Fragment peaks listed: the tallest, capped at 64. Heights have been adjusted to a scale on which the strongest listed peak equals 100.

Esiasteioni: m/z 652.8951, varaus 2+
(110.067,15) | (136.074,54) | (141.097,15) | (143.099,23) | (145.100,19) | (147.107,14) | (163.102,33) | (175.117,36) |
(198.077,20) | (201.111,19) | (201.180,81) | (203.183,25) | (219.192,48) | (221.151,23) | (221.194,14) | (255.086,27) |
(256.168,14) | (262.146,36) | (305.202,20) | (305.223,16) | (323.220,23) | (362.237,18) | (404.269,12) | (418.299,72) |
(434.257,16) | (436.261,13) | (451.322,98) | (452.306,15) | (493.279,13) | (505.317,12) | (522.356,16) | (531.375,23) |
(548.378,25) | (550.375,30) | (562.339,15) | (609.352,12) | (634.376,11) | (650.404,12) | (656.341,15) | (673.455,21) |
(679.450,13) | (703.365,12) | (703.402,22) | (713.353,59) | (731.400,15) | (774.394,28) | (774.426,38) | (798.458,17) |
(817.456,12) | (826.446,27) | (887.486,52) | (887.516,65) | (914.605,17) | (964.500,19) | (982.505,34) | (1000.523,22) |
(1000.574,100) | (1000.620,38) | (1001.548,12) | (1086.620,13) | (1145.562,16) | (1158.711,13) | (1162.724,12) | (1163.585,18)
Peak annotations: [(175.117, "y(1)+ +R"), (262.146, "y(2)+ +S"), (703.365, "y(6)+"), (774.394, "y(7)+ +A"), (887.486, "y(8)+ +L"), (418.299, "b(1)+ +[+304.2054]-L"), (531.375, "b(2)+ +L"), (673.455, "b(4)+ +AA"), (914.605, "b(6)+ +LQ")]
Candidate peptides:
- [+304.2054]-LLAALQESR, 0.99
PTMs: an iTRAQ 8-plex tag on the N-terminus
Calculated monoisotopic mass: 1303.7767 Da
Precursor error: -0.8 ppm
Explained intensity: 18%
Bond coverage: 7 of 8
Precursor neutral mass: 1303.776 Da

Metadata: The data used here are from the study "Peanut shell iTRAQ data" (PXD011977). The sample was sourced from Arachis hypogaea. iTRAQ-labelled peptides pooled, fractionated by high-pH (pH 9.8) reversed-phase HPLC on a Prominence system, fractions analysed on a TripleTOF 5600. The proteins were cleaved with trypsin. Acquisition was done on TripleTOF 5600.